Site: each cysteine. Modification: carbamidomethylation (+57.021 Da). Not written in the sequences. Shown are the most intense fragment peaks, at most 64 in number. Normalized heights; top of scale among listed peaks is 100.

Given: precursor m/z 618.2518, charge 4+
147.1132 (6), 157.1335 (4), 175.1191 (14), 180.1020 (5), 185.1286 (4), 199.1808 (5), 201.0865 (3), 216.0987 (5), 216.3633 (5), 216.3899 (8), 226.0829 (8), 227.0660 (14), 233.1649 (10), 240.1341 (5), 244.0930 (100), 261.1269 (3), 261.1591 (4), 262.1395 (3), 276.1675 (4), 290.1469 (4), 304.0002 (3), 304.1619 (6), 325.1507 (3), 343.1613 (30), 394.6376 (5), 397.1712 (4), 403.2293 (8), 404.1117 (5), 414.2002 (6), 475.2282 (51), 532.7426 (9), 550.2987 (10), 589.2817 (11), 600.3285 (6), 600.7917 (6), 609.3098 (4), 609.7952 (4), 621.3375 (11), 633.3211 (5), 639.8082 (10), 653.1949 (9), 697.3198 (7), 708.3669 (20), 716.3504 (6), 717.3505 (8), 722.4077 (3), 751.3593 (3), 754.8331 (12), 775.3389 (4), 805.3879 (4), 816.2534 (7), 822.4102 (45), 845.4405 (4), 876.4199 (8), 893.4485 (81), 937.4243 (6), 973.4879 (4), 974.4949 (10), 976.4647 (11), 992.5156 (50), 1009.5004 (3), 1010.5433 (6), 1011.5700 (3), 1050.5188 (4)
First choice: ECEHDYQDDTLDPYNREDR
P(correct): 0.90
Mods: only the fixed ones; Elemental formula: C100H144N30O42S; Calculated monoisotopic mass: 2468.9775 Da; Backbone bonds with an ion: 8 of 18; Protein: YLP motif-containing protein 1 (YLPM1, E1BGC5); Residues: 1229-1247; Residues whose order the peaks leave open: E1-Q7, P13-E17
Fragment matches: y7 2+ = 475.2282, y1 = 175.1191, y12 2+ = 754.8331, y9 2+ = 589.2817, y10 2+ = 639.8082, b5-H2O = 653.1949, y8 2+ = 532.7426, y11 2+ = 697.3198, b6-H2O = 816.2534, y2 = 290.1469
Likely co-fragmented peptide: DQVANSAFVER, 2+, precursor 618.30. Ions: b2 = 244.0930, y2 = 304.1619, b3 = 343.1613, y3 = 403.2293, b4 = 414.2002, y4 = 550.2987, y5 = 621.3375, y6 = 708.3669, y7 = 822.4102, y8 = 893.4485, y9 = 992.5156

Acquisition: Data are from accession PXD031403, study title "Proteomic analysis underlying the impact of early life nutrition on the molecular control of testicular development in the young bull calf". Material from Bos taurus was analysed. The sample: material: testes parenchyma. Protein digestion was performed with trypsin. Fragmentation: HCD; instrument: Q Exactive.